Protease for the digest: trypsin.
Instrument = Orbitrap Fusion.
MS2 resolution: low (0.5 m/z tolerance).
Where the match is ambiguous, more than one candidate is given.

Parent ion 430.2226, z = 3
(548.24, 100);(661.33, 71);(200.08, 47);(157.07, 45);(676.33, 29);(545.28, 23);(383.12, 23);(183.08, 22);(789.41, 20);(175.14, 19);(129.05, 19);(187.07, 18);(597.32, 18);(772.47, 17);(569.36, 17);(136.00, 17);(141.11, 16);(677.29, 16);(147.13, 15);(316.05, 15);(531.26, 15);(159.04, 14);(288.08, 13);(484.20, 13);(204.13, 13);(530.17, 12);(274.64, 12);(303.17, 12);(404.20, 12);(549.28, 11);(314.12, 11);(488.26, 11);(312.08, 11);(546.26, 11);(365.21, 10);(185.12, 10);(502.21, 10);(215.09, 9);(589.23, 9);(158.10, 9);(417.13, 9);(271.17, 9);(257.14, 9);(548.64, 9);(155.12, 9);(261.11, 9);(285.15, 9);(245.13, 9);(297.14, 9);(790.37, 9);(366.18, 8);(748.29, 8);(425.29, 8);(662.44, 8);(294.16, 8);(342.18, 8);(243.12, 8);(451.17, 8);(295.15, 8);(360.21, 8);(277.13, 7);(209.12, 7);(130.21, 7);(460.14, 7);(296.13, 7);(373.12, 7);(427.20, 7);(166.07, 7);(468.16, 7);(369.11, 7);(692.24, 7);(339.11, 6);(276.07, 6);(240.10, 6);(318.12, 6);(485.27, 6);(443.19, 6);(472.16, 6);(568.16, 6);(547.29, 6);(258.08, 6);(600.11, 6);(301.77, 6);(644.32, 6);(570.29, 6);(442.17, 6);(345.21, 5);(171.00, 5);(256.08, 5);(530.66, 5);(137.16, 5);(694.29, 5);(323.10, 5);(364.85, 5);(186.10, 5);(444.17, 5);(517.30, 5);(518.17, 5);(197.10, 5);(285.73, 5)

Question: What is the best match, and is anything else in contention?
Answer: AIADEISSHAFK
Conf.: 99%
Competing matches: n/a

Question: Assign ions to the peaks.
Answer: 147.13 (y1+), 157.07 (a2+), 185.12 (b2+), 256.08 (b3+), 294.16 (y2+), 365.21 (y3+), 502.21 (y4+), 517.30 (y9++), 589.23 (y5+), 676.33 (y6+), 677.29 (y6+ isotope), 789.41 (y7+), 790.37 (y7+ isotope)